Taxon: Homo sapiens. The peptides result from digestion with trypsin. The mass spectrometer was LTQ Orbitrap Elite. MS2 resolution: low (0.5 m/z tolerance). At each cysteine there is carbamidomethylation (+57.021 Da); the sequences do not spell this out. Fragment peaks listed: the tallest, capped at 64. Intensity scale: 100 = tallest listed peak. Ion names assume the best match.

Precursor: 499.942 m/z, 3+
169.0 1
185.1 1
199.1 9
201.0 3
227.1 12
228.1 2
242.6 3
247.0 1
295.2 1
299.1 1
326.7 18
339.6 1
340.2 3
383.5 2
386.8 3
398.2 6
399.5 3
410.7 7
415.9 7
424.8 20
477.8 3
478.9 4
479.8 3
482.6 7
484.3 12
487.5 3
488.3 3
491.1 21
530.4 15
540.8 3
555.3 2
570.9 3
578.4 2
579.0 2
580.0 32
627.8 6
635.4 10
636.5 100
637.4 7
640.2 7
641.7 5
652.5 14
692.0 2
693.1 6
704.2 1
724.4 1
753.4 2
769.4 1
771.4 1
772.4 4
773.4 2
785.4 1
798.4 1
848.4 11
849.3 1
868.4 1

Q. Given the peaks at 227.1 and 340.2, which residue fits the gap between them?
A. The step is 113.1; leucine or isoleucine (L/I) has residue mass 113.1 and matches it.

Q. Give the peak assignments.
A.
y6²⁺: 415.9
y8²⁺: 530.4
y9²⁺: 580.0
y10²⁺: 636.5
y11²⁺: 693.1
b2: 227.1
b3: 340.2
b8-H2O: 848.4
a2: 199.1
y10³⁺ or b8-H2O²⁺: 424.8
b8-H2O isotope: 849.3

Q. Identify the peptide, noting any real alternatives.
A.
1) ILIVTQTPHYM(ox)R(+10)	very likely, 95%

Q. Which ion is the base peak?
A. At m/z 636.5: y10²⁺, corresponding to the last 10 residues (IVTQTPHYMR), charge 2+.

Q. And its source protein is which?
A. La-related protein 1 (LARP1, Q6PKG0), residues 643 to 654.

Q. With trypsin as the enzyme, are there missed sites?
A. No missed sites.

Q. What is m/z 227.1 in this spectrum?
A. The ion b2 gives the peak at m/z 227.1; it corresponds to the first 2 residues (IL), charge 1+.